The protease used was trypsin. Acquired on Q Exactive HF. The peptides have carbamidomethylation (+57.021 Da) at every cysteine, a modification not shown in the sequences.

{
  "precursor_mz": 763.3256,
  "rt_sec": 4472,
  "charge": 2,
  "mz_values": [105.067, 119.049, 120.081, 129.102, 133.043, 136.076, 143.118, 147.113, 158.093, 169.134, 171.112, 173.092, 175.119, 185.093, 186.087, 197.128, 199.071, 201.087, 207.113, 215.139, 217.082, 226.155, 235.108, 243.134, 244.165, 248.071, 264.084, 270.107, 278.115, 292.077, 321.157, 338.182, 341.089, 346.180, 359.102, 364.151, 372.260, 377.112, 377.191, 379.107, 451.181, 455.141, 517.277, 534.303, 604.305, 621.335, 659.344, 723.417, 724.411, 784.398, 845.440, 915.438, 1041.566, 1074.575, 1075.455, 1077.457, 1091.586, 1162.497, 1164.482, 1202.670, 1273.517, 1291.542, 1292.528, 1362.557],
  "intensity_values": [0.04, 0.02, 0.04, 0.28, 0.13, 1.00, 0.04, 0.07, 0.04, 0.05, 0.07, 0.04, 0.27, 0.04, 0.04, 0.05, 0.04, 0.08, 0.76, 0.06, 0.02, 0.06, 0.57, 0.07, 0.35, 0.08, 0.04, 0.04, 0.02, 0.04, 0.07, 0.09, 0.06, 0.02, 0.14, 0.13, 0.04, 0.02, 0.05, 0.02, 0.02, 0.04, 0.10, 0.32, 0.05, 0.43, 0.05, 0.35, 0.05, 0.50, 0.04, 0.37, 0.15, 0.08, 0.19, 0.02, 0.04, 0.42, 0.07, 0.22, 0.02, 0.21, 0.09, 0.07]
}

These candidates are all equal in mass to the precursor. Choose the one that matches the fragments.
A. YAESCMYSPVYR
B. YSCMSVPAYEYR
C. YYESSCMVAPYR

A, which is YAESCMYSPVYR.

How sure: 0.99
Interpreted peaks: 136.076 immonium Y, 207.113 a2, 235.108 b2, 784.398 y6, 621.335 y5, 1162.497 y9, 915.438 y7, 534.303 y4, 175.119 y1, 1291.542 y10, 359.102 ESC-H2O internal, 364.151 b3, 133.043 immonium C(cam), 517.277 y4-NH3, 338.182 y2, 201.087 AE internal, 248.071 SC internal, 321.157 y2-NH3, 197.128 PV internal, 169.134 PV-CO internal, 604.305 y5-NH3, 158.093 y1-NH3, 199.071 ES-H2O internal, 264.084 CM-CO internal, 173.092 AE-CO internal, 292.077 CM internal, 185.093 SP internal, 455.141 CMY internal, 377.112 ESC internal, 451.181 b4, 217.082 ES internal, 379.107 SCM internal